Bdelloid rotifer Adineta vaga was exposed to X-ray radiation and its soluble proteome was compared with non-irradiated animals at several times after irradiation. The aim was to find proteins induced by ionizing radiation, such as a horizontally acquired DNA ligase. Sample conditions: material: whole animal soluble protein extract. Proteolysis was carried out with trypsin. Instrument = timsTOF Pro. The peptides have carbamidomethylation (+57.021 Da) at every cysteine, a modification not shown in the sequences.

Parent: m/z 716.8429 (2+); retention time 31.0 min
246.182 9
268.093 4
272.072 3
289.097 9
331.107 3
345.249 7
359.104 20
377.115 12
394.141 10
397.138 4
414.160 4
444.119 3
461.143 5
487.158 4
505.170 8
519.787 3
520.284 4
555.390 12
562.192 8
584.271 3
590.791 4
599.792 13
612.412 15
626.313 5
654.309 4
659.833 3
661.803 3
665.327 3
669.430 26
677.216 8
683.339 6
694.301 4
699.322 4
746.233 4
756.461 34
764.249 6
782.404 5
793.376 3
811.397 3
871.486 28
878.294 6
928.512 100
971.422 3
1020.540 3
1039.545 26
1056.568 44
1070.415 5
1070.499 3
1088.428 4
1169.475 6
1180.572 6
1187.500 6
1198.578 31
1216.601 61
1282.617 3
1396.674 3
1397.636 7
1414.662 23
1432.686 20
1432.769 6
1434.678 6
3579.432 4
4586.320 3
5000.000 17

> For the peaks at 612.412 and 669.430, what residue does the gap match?
The residue matching the gap of 57.018 is glycine (G), residue mass 57.021.

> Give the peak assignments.
246.18 [y2] | 345.25 [y3] | 555.39 [y5] | 612.41 [y6] | 669.43 [y7] | 756.46 [y8] | 871.49 [y9] | 928.51 [y10] | 1056.57 [y11] | 1216.60 [y12] | 377.12 [b3] | 505.17 [b4] | 562.19 [b5] | 677.22 [b6] | 764.25 [b7] | 878.29 [b9] | 1088.43 [b11] | 1187.50 [b12] | 1039.55 [y11-17] | 519.79 [y11-18^2] | 1198.58 [y12-18] | 599.79 [y12-18^2] | 359.10 [b3-18] | 487.16 [b4-18] | 746.23 [b7-18] | 1070.42 [b11-18] | 1169.48 [b12-18] | 289.10 [internal CQ] | 461.14 [internal CQGD] | 520.28 [y11-18^2+i]

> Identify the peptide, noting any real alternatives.
DTCQGDSGGPLVVK - 0.99

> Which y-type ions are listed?
y2, y3, y5, y6, y7, y8, y9, y10, y11 and y12.

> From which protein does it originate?
Peptidase S1 domain-containing protein (EDS130_LOCUS8582, A0A813Y1V9, Adineta ricciae), residues 214 to 227 (not unique: other genes encoding it, 1).

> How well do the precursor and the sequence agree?
Since the calculated m/z is 716.8405, the error works out to +3.4 ppm.